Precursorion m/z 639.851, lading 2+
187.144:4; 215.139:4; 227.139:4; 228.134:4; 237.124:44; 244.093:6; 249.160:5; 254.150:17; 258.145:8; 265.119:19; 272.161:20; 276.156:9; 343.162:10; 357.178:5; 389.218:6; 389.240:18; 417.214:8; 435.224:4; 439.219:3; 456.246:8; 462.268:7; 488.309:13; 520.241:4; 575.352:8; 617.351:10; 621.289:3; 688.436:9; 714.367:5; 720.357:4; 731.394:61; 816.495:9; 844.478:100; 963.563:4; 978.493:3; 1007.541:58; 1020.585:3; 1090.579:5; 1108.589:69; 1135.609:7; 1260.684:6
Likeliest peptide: GITYLNEVLEK
Probability: 0.99
Chemical formula: C58H95N13O19 | Monoisotopic mass: 1277.6867 Da | Explained intensity: 86% | Bonds covered: 8 of 10 | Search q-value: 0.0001 | From protein: Nucleoporin NUP57 (NUP57, P48837) | Residues: 519-529 | Observed mass: 1277.687 Da | Residues the ladder does not order: G1-I2, E10-K11
Peaks accounted for: int. IT-CO = 187.144, int. IT = 215.139, int. LN = 228.134, int. TY-CO = 237.124, int. NE = 244.093, b(3)-H2O = 254.150, y(2)-H2O = 258.145, int. TY = 265.119, b(3) = 272.161, y(2) = 276.156, int. NEV = 343.162, int. LNE = 357.178, y(3) = 389.240, b(4)-H2O = 417.214, b(4) = 435.224, int. LNEV = 456.246, y(4) = 488.309, int. YLNE = 520.241, y(5) = 617.351, y(6)-NH3 = 714.367, y(6) = 731.394, y(7) = 844.478, y(8) = 1007.541, y(9)-H2O = 1090.579, y(9) = 1108.589

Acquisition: The origin of the sample is Saccharomyces cerevisiae. The study asks whether structural motifs in yeast nucleoporins drive co-translational assembly of nuclear pore subcomplexes. Quantitative mass spectrometry of StrepII-tagged Nsp1 pull-downs compared complex composition between Nup57 wild-type and Nup57 mutant strains (alpha-beta domain deletion and CCS1 chimeras with Nup82). Sample details: material: affinity pull-down eluate. Proteolytic enzyme: trypsin. MS instrument: Orbitrap Fusion Lumos. Fragments with a clear isotope pattern were recalculated as singly charged ions.